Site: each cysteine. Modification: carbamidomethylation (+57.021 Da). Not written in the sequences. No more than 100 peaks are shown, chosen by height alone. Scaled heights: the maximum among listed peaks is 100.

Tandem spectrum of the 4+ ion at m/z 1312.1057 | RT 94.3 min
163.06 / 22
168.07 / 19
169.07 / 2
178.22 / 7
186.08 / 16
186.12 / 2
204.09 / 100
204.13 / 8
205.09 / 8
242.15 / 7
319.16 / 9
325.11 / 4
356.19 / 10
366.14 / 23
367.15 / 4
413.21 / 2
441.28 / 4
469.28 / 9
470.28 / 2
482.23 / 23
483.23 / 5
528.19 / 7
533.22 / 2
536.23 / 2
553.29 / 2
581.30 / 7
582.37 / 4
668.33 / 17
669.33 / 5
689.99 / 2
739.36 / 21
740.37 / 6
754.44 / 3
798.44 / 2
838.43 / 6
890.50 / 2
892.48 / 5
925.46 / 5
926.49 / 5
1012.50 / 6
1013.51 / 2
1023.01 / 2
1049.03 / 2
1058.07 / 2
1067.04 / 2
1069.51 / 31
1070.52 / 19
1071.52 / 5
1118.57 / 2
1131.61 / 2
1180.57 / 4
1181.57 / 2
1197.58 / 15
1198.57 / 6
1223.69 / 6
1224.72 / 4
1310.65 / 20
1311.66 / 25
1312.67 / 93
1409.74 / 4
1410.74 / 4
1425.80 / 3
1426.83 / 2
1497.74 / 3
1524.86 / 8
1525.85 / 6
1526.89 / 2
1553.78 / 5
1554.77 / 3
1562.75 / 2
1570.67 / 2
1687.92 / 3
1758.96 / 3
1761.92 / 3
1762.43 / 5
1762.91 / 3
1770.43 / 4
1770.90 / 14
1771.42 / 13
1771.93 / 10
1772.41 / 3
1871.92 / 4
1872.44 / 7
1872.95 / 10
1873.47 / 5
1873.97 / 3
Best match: none found
Measured neutral mass: 5244.394 Da

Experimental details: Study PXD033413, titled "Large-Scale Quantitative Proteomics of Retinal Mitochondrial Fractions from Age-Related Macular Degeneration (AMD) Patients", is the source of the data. The sample was sourced from Homo sapiens. Recorded for this sample: material: retinal pigment epithelium, organelle-enriched fraction; clinical group: no AMD (Minnesota Grading System stage 1). Proteins were proteolysed with trypsin. The mass spectrometer was Orbitrap Fusion Lumos.